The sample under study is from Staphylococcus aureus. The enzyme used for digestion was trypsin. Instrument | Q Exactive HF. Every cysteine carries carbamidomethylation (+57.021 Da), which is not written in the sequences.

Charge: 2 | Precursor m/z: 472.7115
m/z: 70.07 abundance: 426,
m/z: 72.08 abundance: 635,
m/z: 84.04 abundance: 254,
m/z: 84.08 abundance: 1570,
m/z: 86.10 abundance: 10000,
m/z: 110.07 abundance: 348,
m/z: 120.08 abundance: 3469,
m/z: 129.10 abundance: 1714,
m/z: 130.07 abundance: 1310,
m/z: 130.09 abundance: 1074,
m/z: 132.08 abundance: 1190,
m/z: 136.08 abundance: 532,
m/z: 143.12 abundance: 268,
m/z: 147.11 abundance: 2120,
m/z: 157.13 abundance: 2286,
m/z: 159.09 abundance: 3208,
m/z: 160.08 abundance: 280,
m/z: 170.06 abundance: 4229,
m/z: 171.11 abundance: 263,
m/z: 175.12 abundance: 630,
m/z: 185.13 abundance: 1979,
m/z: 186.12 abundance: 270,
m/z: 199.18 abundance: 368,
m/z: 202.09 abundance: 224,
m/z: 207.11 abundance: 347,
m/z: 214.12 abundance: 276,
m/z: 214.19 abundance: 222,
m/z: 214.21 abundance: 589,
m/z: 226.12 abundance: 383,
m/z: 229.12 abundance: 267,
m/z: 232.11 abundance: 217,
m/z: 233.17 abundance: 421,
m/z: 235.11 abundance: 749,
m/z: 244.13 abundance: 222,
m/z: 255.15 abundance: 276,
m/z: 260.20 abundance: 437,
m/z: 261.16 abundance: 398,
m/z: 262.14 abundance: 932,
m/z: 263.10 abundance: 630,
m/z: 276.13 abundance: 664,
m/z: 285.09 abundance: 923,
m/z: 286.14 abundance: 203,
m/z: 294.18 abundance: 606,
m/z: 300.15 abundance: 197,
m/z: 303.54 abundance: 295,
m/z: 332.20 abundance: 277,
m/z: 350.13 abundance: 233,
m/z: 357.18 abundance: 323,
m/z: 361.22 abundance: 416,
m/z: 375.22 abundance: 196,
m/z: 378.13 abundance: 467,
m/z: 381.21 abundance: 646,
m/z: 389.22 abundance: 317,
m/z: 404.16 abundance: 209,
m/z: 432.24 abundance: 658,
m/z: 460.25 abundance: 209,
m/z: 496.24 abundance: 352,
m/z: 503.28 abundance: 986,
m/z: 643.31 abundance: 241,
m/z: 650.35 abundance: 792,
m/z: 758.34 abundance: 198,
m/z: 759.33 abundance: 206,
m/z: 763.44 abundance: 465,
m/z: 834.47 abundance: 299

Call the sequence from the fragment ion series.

The 2+ precursor at m/z 472.7115 corresponds to a neutral mass of 943.408 Da.

The y ions, taken from the C-terminus, build up from water plus a proton (19.018):
y1 147.11: +128.09 = K
y2 294.18: +147.07 = F
y3 381.21: +87.03 = S
y4 496.24: +115.03 = D
y5 643.31: +147.07 = F
y6 758.34: +115.03 = D
Final y -> MH+: 186.08 = W

The matching peptide is WDFDSFK; 943.408 Da is its calculated mass.

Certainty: 99%
Matched peaks: imm(K-NH3) = 84.08, imm(F) = 120.08, y(1)-H2O = 129.10, y(1)-NH3 = 130.09, y(1) = 147.11, imm(W) = 159.09, y(2) = 294.18, internal-FDS = 350.13, internal-DFD = 378.13, y(3) = 381.21, y(4) = 496.24, y(5) = 643.31, y(6) = 758.34